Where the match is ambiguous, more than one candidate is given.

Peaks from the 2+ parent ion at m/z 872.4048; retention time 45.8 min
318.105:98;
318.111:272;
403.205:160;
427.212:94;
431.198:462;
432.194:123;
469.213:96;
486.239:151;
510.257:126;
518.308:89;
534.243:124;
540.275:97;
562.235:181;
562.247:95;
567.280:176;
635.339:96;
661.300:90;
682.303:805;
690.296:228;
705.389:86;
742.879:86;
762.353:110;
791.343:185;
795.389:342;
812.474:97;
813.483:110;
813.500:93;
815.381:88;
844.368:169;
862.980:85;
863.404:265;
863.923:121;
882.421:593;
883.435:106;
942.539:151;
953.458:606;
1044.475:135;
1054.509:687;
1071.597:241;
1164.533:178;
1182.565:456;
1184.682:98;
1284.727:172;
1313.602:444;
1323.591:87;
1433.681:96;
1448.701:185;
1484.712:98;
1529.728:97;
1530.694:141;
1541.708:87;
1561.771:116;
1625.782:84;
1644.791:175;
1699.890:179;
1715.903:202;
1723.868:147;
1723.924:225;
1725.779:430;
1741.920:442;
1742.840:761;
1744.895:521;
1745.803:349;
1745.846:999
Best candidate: AMDLMQTASLN[Deamidated]GFDTK
Estimated probability: 99%
Modified residues: deamidation on N11; Precursor mass error: +5.5 ppm; Backbone bonds with an ion: 11 of 15; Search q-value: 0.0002; Source protein: Malate dehydrogenase (D1631_07460, A0A3M7LBH1); Species: Chryseobacterium nematophagum; Precursor neutral mass: 1742.795 Da
Annotation:
* 318.11 = b3
* 431.20 = b4
* 432.19 = internal MQTA
* 510.26 = y4
* 534.24 = a5
* 562.24 = b5
* 567.28 = y5
* 682.30 = y6
* 690.30 = b6
* 762.35 = y14-H2O^2
* 791.34 = b7
* 795.39 = y7
* 844.37 = b8-H2O
* 863.40 = prec-H2O^2
* 882.42 = y8
* 953.46 = y9
* 1044.48 = b10-H2O
* 1054.51 = y10
* 1182.57 = y11
* 1313.60 = y12
* 1541.71 = y14

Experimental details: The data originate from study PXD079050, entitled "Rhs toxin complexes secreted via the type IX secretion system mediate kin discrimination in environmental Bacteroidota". Species: Chryseobacterium nematophagum. Sample details: material: culture supernatant (secreted proteins); time: overnight culture; extract: TCA precipitation. Proteins were cut into peptides with trypsin. Spectra were acquired on timsTOF HT.